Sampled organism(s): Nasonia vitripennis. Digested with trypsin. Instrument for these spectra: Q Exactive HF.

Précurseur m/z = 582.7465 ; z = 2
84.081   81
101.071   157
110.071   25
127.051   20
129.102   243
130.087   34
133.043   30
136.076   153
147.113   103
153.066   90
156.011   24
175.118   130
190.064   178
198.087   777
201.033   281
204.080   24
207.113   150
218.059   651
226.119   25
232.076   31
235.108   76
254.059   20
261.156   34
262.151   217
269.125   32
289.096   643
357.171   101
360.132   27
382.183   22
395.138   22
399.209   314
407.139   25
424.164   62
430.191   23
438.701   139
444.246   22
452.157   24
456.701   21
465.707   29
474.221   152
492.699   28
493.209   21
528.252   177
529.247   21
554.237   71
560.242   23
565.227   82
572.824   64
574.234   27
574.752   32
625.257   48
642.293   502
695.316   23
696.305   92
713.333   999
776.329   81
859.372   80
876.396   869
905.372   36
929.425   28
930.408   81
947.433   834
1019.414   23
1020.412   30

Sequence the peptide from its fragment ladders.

The precursor sits at m/z 582.7465 with charge 2+, so the neutral mass is 1163.478 Da.

The y series goes from the C-terminus, and its starting value is water plus a proton (19.018):
y1 175.118: +156.100 = R
y2 262.151: +87.033 = S
y3 399.209: +137.058 = H
y4 528.252: +129.043 = E
y5 642.293: +114.041 = N
y6 713.333: +71.040 = A
y7 876.396: +163.063 = Y
y8 947.433: +71.037 = A
Between the last y ion and the whole peptide (MH+): 217.05 = a mass that would fit C(+57.02) + G

b ladder as read from the N-terminus, with a proton (1.007) as the base:
b2 218.059: +217.052 = a mass that would fit C(+57.02) + G
b3 289.096: +71.037 = A
b4 452.157: +163.061 = Y

What the steps support is {217.052}AYANEHSR; they leave the rest open.

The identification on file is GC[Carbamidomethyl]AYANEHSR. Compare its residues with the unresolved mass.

The gap of 217.052 is GC[Carbamidomethyl], calculated 217.052.
Whole peptide: calculated 1163.478 Da, measured 1163.478.

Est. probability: 0.99
Peak assignments: imm. H at 110.071 | imm. C(cam) at 133.043 | imm. Y at 136.076 | y1 at 175.118 | a2 at 190.064 | C[Carbamidomethyl]A-CO internal at 204.080 | AY-CO internal at 207.113 | b2 at 218.059 | C[Carbamidomethyl]A internal at 232.076 | AY internal at 235.108 | y2 at 262.151 | b3 at 289.096 | y6^2 at 357.171 | y3-NH3 at 382.183 | C[Carbamidomethyl]AY internal at 395.138 | y3 at 399.209 | a4 at 424.164 | y7-NH3^2 at 430.191 | y7^2 at 438.701 | b4 at 452.157 | y8-NH3^2 at 465.707 | y8^2 at 474.221 | y4 at 528.252 | y9^2 at 554.237 | precursor-NH3^2 at 574.234 | y5 at 642.293 | y6-H2O at 695.316 | y6-NH3 at 696.305 | y6 at 713.333 | y7-NH3 at 859.372 | y7 at 876.396 | y8-H2O at 929.425 | y8-NH3 at 930.408 | y8 at 947.433